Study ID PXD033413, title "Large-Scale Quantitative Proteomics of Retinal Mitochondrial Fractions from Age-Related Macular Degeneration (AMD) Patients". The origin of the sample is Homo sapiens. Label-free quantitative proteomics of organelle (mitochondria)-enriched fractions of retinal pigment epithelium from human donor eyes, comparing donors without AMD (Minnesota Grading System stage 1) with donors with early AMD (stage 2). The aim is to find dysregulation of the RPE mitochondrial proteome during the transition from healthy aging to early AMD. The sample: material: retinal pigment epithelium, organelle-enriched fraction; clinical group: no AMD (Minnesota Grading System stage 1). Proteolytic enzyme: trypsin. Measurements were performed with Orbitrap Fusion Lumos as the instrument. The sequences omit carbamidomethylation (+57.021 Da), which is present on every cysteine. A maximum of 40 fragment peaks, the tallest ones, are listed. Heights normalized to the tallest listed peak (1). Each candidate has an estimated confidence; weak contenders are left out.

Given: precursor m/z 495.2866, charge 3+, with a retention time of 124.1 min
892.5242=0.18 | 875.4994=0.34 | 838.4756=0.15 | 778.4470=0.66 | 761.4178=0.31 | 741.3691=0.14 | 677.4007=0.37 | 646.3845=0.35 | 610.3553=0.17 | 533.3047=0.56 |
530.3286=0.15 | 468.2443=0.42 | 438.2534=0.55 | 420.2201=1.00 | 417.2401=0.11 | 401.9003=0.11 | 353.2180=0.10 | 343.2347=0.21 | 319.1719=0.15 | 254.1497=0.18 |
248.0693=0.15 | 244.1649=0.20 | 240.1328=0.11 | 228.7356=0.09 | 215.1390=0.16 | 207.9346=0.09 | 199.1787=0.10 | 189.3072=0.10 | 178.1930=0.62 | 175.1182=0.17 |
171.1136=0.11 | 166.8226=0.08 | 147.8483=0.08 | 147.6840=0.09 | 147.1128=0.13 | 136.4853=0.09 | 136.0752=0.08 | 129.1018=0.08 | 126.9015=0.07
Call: LTGVPAALDLITSGR, 99%
Mods: none | Elemental formula: C65H114N18O21 | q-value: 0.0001 | Protein match: Peroxisomal bifunctional enzyme (EHHADH, Q08426) | Location: 142-156 | Taxon: Homo sapiens | Neutral mass: 1482.838 Da | Order not shown by the fragments: L1-T2, G3-A7, S13-G14
Assigned peaks: 175.12 y1, 215.14 b2, 240.13 int. PAA, 244.16 a3, 254.15 b3-H2O, 319.17 y3, 353.22 b4-H2O, 420.22 y4, 468.24 int. PAALD, 533.30 y5, 610.36 b7, 646.38 y6, 761.42 y7